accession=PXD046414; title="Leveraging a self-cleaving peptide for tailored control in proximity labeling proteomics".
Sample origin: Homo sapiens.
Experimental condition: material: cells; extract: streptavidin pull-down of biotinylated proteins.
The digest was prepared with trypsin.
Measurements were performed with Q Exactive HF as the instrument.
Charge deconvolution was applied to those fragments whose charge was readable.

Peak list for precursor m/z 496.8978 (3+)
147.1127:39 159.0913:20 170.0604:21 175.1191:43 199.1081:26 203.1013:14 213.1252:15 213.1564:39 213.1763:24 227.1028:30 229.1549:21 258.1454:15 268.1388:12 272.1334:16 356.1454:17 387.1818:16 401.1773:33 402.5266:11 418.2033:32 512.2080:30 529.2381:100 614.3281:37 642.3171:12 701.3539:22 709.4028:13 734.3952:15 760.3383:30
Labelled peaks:
147.1127  y1
203.1013  y3 2+
760.3383  y6
272.1334  b2
401.1773  b3
529.2381  b4
642.3171  b5
258.1454  y2-H2O
387.1818  y3-H2O
512.2080  b4-NH3
614.3281  a5
199.1081  internal-PE-CO
227.1028  internal-PE
356.1454  internal-PEE
ID: RDEQLSPEEEEK
Estimated confidence: 99%
Modified residues: none
Elemental formula: C60H97N17O27
Calculated monoisotopic mass: 1487.6740 Da
Mass error: -1.6 ppm
Bonds covered: 7 of 11
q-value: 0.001
Protein's organism: Homo sapiens